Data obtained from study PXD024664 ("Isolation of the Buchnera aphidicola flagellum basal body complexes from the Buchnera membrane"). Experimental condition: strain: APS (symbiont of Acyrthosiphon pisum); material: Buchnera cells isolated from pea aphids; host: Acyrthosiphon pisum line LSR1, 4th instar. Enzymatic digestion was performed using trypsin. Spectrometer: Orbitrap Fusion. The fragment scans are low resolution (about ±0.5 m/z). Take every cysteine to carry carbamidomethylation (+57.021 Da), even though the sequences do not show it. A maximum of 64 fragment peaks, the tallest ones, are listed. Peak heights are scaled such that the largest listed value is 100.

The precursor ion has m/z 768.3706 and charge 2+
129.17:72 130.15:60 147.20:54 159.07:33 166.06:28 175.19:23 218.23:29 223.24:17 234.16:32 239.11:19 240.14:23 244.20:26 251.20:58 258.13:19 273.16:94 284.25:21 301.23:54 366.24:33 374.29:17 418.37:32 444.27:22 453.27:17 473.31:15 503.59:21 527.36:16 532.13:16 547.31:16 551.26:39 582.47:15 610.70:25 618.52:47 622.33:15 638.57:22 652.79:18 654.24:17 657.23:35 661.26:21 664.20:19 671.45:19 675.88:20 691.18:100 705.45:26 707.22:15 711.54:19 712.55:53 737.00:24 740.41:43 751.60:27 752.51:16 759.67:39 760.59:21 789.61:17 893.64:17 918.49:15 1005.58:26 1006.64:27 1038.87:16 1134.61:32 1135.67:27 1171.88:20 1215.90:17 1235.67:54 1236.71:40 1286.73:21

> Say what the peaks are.
129.17 y1-H2O
147.20 y1
159.07 imm. W
218.23 y2
273.16 a2
284.25 b2-NH3
301.23 b2
374.29 a3
418.37 y4
503.59 y9++
547.31 y5
618.52 y11++ or b5
711.54 y12++
759.67 parent-H2O++
789.61 y7
918.49 y8
1005.58 y9
1134.61 y10
1135.67 y10 iso1
1235.67 y11
1236.71 y11 iso1

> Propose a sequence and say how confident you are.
{"NWTESEKNESLAK": "very high, 99%"}